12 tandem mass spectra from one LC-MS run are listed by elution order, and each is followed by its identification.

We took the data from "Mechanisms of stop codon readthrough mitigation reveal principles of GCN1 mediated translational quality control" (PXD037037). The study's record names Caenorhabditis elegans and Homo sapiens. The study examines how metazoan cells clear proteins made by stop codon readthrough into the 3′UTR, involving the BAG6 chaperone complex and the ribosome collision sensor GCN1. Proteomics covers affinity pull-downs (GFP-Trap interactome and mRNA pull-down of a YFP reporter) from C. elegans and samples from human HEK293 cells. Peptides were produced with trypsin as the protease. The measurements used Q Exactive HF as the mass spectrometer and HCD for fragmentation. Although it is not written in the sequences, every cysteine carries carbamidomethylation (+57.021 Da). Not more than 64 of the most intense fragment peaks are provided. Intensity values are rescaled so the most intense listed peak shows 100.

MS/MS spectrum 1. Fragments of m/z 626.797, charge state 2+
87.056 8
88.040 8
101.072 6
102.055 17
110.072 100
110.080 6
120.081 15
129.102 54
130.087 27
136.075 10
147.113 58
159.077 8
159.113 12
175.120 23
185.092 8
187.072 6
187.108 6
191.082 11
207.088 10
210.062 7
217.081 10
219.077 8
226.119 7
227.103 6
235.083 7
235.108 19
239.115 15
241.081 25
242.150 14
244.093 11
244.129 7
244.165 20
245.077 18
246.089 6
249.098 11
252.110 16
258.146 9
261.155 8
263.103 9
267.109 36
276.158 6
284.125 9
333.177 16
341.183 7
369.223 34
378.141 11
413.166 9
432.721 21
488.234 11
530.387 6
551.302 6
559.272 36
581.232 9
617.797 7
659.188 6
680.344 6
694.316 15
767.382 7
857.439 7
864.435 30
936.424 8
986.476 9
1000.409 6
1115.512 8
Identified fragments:
m/z 87.06: Imm-N
m/z 102.06: Imm-E
m/z 110.07: Imm-H
m/z 129.10: y1-18
m/z 130.09: y1-17
m/z 147.11: y1
m/z 159.08: int. EG-28
m/z 187.07: int. EG
m/z 227.10: int. PE
m/z 239.12: a2
m/z 249.10: b2-18
m/z 258.15: y2-18
m/z 267.11: b2
m/z 276.16: y2
m/z 284.13: int. PEG
m/z 333.18: y3
m/z 378.14: b3-18
m/z 413.17: int. PEGE
m/z 559.27: y5
m/z 581.23: b5
m/z 694.32: b6
m/z 857.44: y8
m/z 986.48: y9
m/z 1115.51: y10
Rank 1: HEEANLPEGEK
Match probability: 0.99
Other possibilities: n/a
Matched intensity: 52%
Protein match: Putative neurobeachin homolog (sel-2, Q19317)
Species: Caenorhabditis elegans
Measured neutral mass: 1251.579 Da

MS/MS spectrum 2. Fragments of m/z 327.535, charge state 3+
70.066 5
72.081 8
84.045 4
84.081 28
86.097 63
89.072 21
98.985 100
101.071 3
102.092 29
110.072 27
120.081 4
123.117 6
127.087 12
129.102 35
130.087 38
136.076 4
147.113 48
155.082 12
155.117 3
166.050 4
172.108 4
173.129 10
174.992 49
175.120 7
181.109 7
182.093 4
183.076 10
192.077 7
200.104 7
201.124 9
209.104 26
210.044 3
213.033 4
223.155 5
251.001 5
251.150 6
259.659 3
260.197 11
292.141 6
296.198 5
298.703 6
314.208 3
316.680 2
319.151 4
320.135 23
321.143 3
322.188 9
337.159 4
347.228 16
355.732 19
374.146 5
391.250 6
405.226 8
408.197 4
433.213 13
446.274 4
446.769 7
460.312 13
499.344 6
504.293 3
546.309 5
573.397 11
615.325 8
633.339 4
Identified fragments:
m/z 84.05: Imm-Q-17
m/z 84.08: Imm-K-17
m/z 86.10: Imm-L/I
m/z 101.07: Imm-Q
m/z 110.07: Imm-H
m/z 129.10: y1-18
m/z 130.09: y1-17
m/z 147.11: y1
m/z 172.11: a2
m/z 182.09: b2-18
m/z 183.08: b2-17
m/z 200.10: b2
m/z 260.20: y2
m/z 296.20: int. ILS-18
m/z 314.21: int. ILS
m/z 322.19: int. AHI
m/z 337.16: int. QAH
m/z 347.23: y3
m/z 355.73: y6(2+)
m/z 391.25: y7(2+)
m/z 408.20: b4
m/z 446.27: y8-18(2+)
m/z 446.77: y8-17(2+)
m/z 460.31: y4
m/z 573.40: y5
Rank 1: AQAHILSIK
Match probability: 0.99
Other possibilities: n/a
Matched intensity: 46%
Protein match: Pyruvate carboxylase 1 (pyc-1, O17732)
Species: Caenorhabditis elegans
Measured neutral mass: 979.583 Da

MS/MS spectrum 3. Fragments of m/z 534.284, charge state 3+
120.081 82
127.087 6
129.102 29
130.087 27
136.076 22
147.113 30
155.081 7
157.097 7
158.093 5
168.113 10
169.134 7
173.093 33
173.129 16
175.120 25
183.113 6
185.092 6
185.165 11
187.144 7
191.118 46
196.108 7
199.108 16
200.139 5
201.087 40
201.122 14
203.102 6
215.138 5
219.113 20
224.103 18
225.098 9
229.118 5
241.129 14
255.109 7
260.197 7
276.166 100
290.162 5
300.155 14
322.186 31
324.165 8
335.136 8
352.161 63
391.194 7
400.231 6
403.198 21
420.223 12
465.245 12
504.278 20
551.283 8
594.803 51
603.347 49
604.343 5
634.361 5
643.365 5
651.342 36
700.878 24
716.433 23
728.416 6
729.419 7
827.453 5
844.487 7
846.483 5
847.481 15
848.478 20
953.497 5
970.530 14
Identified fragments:
m/z 158.09: y1-17
m/z 173.09: a2
m/z 175.12: y1
m/z 201.09: b2
m/z 300.16: b3
m/z 322.19: y5(2+)
m/z 400.23: y3
m/z 551.28: y9(2+)
m/z 594.80: y10(2+)
m/z 643.37: y5
m/z 651.34: y11(2+)
m/z 700.88: y12(2+)
Rank 1: AEVISLTEDSRPQR
Match probability: 0.99
Other possibilities: n/a
Matched intensity: 24%
Protein match: Aurora kinase (air-1, G5EDL3)
Species: Caenorhabditis elegans
Measured neutral mass: 1599.830 Da

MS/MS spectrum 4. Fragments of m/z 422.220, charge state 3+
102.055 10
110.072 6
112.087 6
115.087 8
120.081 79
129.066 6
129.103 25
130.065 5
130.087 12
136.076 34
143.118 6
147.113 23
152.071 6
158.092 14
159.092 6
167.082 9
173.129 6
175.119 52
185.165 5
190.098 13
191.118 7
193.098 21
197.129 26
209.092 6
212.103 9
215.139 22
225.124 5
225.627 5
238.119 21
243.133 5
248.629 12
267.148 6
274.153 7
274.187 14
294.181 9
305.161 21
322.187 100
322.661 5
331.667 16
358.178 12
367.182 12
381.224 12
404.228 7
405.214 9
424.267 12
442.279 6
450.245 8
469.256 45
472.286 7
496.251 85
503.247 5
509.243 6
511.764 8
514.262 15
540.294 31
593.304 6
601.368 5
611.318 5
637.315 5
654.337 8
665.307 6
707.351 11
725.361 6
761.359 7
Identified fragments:
m/z 102.06: a1
m/z 112.09: Imm-R-17
m/z 120.08: Imm-F
m/z 158.09: y1-17
m/z 175.12: y1
m/z 191.12: b3-18(2+)
m/z 212.10: int. PN
m/z 215.14: a2
m/z 225.12: b2-18
m/z 243.13: b2
m/z 248.63: b4-18(2+)
m/z 305.16: y2-17
m/z 322.19: y2
m/z 381.22: b3-18
m/z 469.26: y3
m/z 496.25: b4-18
m/z 503.25: y8-17(2+)
m/z 511.76: y8(2+)
m/z 514.26: b4
m/z 540.29: y4
m/z 593.30: b5-18
m/z 611.32: b5
m/z 637.32: y5-17
m/z 654.34: y5
m/z 707.35: b6-18
m/z 725.36: b6
Rank 1: EIRDPNAFFR
Match probability: 0.99
Other possibilities: n/a
Matched intensity: 59%
Protein match: RRM domain-containing protein (sup-46, Q9XVS2)
Species: Caenorhabditis elegans
Measured neutral mass: 1263.638 Da

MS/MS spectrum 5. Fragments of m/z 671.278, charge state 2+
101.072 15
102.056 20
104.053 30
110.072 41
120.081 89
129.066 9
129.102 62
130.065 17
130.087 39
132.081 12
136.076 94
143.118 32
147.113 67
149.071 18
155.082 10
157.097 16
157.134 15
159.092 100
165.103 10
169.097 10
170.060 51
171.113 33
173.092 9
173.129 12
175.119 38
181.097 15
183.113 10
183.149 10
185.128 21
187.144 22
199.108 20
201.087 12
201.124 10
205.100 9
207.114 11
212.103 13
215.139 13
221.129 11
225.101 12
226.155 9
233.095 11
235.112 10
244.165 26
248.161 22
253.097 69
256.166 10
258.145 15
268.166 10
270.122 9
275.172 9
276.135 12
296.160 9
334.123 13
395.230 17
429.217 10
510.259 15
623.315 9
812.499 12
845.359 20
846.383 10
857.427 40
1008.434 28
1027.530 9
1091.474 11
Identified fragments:
m/z 104.05: Imm-M
m/z 120.08: Imm-F
m/z 129.10: y1-18
m/z 130.09: y1-17
m/z 136.08: Imm-Y
m/z 147.11: y1
m/z 159.09: Imm-W
m/z 248.16: y2
m/z 270.12: b2-64
m/z 334.12: b2
m/z 395.23: y3
m/z 510.26: y4
m/z 1008.43: y8
m/z 1091.47: y9-64
Rank 1: WM[Oxidation]YGYDDFTK
Match probability: 0.99
Other possibilities: n/a
Matched intensity: 41%
Protein match: Multicopper oxidase (CELE_F21D5.3, Q19687)
Species: Caenorhabditis elegans
Measured neutral mass: 1340.541 Da

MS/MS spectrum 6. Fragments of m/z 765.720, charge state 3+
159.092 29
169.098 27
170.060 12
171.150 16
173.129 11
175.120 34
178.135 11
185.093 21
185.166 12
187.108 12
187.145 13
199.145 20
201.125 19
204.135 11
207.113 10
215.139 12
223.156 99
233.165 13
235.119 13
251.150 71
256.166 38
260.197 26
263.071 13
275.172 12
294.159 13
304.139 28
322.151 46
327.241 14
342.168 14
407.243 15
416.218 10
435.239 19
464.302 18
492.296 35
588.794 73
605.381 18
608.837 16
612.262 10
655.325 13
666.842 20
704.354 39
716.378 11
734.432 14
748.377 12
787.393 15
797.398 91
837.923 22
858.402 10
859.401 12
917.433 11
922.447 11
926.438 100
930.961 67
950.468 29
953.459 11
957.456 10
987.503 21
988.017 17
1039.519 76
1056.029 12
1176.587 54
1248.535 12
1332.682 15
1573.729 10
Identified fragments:
m/z 159.09: Imm-W
m/z 185.09: b2
m/z 187.15: y3(2+)
m/z 260.20: y2
m/z 294.16: a3
m/z 304.14: b3-18
m/z 322.15: b3
m/z 407.24: a4
m/z 435.24: b4
m/z 608.84: y10(2+)
m/z 704.35: b6-18
m/z 787.39: y14(2+)
m/z 837.92: y15(2+)
m/z 922.45: y16-17(2+)
m/z 930.96: y16(2+)
m/z 987.50: y17(2+)
m/z 1056.03: y18(2+)
Rank 1: SPHIWTGNADQEDRVESLIK
Match probability: 0.90
Other possibilities: n/a
Matched intensity: 26%
Protein match: CHCH domain-containing protein (CELE_T20D3.14, C6KRJ5)
Species: Caenorhabditis elegans
Measured neutral mass: 2294.138 Da

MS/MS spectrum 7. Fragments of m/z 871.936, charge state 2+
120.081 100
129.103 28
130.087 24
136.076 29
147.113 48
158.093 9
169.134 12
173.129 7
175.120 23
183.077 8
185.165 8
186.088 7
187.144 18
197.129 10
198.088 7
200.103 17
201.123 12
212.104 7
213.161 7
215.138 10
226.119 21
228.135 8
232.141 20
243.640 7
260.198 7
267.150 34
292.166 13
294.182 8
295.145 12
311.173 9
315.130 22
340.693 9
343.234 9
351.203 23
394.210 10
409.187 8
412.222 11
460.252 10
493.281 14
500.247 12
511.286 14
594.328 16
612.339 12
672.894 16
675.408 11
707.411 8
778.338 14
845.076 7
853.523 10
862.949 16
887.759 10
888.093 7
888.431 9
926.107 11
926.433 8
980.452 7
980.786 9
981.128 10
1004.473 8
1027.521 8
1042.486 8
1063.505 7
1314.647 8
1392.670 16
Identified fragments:
m/z 120.08: Imm-F
m/z 129.10: y1-18
m/z 130.09: y1-17
m/z 136.08: Imm-Y
m/z 147.11: y1
m/z 294.18: y2
m/z 351.20: y3
m/z 500.25: b4
m/z 778.34: b6
m/z 1063.51: b9
m/z 1392.67: b12
Rank 1: RVEDYDITATLDGFK
Match probability: 0.90
Other possibilities: n/a
Matched intensity: 34%
Protein match: Nicotinic receptor-associated protein 4 (nra-4, H2KYE0)
Species: Caenorhabditis elegans
Measured neutral mass: 1741.857 Da

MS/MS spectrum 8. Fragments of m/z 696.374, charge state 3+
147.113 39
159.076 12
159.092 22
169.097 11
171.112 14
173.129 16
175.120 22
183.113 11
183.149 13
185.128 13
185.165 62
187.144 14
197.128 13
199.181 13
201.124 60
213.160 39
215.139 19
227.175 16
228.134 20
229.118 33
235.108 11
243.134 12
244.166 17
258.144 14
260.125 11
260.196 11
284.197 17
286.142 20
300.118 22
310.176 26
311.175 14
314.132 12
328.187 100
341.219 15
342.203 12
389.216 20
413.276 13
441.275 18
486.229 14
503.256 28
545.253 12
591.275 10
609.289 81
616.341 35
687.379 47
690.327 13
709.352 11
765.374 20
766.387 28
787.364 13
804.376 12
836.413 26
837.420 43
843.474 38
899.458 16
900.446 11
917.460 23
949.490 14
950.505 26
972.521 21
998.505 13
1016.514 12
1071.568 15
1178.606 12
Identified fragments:
m/z 147.11: y1
m/z 159.08: b2
m/z 228.13: int. GVA
m/z 258.14: y2-17
m/z 260.13: b3
m/z 284.20: int. VAL
m/z 286.14: int. VEG
m/z 341.22: int. GVAL
m/z 389.22: y3
m/z 486.23: y4-17
m/z 503.26: y4
m/z 616.34: y5
m/z 687.38: y6
m/z 690.33: b7
m/z 804.38: b8
m/z 843.47: y8
m/z 899.46: b9-18
m/z 900.45: b9-17
m/z 917.46: b9
m/z 972.52: y9
m/z 998.51: b10-18
m/z 1016.51: b10
m/z 1071.57: y10
Rank 1: TGTLTTDNLVVEGVALNNQK
Match probability: 0.99
Other possibilities: n/a
Matched intensity: 33%
Protein match: Probable manganese-transporting ATPase catp-8 (catp-8, P90747)
Species: Caenorhabditis elegans
Measured neutral mass: 2086.100 Da
Likely also present: LVDIIAGVPSDYK (2+), giving b2 213.16, y2 310.18, b3 328.19, b4 441.28, y5 609.29, y7 765.37, y8 836.41

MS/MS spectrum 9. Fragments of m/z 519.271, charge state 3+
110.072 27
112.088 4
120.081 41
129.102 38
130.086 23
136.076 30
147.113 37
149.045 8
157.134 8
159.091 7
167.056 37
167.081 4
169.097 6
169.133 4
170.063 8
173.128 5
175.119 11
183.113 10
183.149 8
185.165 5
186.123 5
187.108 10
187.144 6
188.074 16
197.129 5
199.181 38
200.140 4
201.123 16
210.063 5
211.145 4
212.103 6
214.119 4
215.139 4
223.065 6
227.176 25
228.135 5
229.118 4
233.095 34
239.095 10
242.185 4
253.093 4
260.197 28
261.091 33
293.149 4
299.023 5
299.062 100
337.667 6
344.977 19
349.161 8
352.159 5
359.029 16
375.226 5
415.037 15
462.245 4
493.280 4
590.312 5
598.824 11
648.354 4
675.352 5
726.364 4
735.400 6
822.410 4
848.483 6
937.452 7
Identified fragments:
m/z 110.07: Imm-H
m/z 120.08: Imm-F
m/z 129.10: y1-18
m/z 130.09: y1-17
m/z 147.11: y1
m/z 233.10: a2
m/z 242.19: y2-18
m/z 260.20: y2
m/z 261.09: b2
m/z 349.16: int. PNH
m/z 375.23: y3
m/z 462.25: int. PNHL
m/z 493.28: y8(2+)
m/z 590.31: y10-17(2+)
m/z 598.82: y10(2+)
m/z 648.35: y11(2+)
m/z 675.35: int. PNHLNV
m/z 735.40: y6
m/z 848.48: y7
Rank 1: MEVPNHLNVFDLK
Match probability: 0.99
Other possibilities: n/a
Matched intensity: 38%
Protein match: Mitochondrial fission factor (mff-1, Q19343)
Species: Caenorhabditis elegans
Measured neutral mass: 1554.791 Da

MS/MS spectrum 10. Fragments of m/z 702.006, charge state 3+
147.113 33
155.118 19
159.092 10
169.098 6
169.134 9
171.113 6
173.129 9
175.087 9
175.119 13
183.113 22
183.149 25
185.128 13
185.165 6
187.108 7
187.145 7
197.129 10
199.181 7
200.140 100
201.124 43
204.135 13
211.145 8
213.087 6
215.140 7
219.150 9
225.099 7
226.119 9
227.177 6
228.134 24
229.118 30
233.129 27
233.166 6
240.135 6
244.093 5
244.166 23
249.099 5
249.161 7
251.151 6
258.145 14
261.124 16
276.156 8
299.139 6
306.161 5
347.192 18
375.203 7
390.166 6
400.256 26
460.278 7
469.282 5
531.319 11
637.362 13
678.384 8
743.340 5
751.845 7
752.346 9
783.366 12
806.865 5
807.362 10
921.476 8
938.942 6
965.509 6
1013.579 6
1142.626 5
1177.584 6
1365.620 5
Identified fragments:
m/z 147.11: y1
m/z 200.14: a2
m/z 228.13: b2
m/z 258.15: y2-18
m/z 276.16: y2
m/z 347.19: y3
m/z 375.20: b3
m/z 460.28: y4
m/z 531.32: y5
m/z 678.38: y6
m/z 751.85: y13(2+)
m/z 752.35: y13(2+) 13C
m/z 806.87: y14-18(2+)
m/z 807.36: y14-17(2+)
m/z 938.94: y16(2+)
m/z 1365.62: y12
Rank 1: NIFVQHNDDDDLFALAEK
Match probability: 0.99
Other possibilities: n/a
Matched intensity: 34%
Protein match: Set1/Ash2 histone methyltransferase complex subunit ash-2 (ash-2, G5EFZ3)
Species: Caenorhabditis elegans
Measured neutral mass: 2102.996 Da

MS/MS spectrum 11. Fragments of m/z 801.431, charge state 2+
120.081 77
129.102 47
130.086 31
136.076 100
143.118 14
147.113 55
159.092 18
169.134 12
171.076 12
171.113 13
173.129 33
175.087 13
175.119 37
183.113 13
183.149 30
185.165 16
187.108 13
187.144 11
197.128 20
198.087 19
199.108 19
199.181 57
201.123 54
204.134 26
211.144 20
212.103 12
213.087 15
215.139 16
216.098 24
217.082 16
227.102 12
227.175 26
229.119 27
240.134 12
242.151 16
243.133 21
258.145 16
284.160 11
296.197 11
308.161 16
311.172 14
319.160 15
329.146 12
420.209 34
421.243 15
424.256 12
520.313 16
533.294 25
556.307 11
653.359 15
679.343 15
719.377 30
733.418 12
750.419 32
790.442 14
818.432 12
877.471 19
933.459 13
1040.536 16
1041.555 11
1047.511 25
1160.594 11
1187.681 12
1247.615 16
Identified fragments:
m/z 129.10: y1-18
m/z 130.09: y1-17
m/z 147.11: y1
m/z 159.09: Imm-W
m/z 187.11: y2-17
m/z 199.18: a2
m/z 204.13: y2
m/z 227.18: b2
m/z 319.16: y3
m/z 329.15: int. NDV
m/z 420.21: y4
m/z 424.26: b4-18
m/z 533.29: y5
m/z 679.34: y12-18(2+)
m/z 719.38: y6
m/z 818.43: y7
m/z 933.46: y8
m/z 1047.51: y9
m/z 1160.59: y10
m/z 1247.62: y11
Rank 1: LLQSINDVWLTDGK
Match probability: 0.99
Other possibilities: n/a
Matched intensity: 35%
Protein match: Uncharacterized protein B0361.3 (B0361.3, Q7JPQ6)
Species: Caenorhabditis elegans
Measured neutral mass: 1600.847 Da

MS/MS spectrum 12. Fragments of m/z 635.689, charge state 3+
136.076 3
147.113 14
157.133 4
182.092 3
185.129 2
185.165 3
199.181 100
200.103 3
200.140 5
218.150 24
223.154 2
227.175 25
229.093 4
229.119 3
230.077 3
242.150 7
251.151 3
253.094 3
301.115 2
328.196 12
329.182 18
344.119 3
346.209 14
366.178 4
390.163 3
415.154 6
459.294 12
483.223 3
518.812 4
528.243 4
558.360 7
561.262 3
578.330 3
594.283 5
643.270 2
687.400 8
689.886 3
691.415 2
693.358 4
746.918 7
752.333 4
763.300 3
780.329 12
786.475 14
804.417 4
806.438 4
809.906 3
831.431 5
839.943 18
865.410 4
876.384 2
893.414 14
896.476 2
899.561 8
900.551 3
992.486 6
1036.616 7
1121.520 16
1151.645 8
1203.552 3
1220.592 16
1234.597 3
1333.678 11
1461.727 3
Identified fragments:
m/z 147.11: y1
m/z 157.13: int. IA-28
m/z 185.13: int. IA
m/z 199.18: a2
m/z 200.10: int. QA
m/z 200.14: y2-18
m/z 218.15: y2
m/z 223.15: int. HI-28
m/z 227.18: b2
m/z 229.09: int. NN
m/z 229.12: int. LD
m/z 230.08: int. DN
m/z 242.15: int. IQ
m/z 251.15: int. HI
m/z 253.09: int. DH
m/z 301.12: int. ADN
m/z 328.20: y3-18
m/z 329.18: y3-17
m/z 344.12: int. DNN
m/z 346.21: y3
m/z 366.18: int. LDH
m/z 415.15: int. ADNN
m/z 459.29: y4
m/z 518.81: y9(2+)
m/z 558.36: y5
m/z 687.40: y6
m/z 689.89: y12(2+)
m/z 746.92: y13(2+)
m/z 786.48: y7
m/z 804.42: y14(2+)
m/z 831.43: y15-17(2+)
m/z 839.94: y15(2+)
m/z 896.48: y16(2+)
m/z 899.56: y8
m/z 1036.62: y9
m/z 1151.65: y10
Rank 1: IIADNNLDHIVEVIQAK
Match probability: 0.99
Other possibilities: n/a
Matched intensity: 72%
Protein match: Protein arginine N-methyltransferase 1 (prmt-1, Q9U2X0)
Species: Caenorhabditis elegans
Measured neutral mass: 1904.045 Da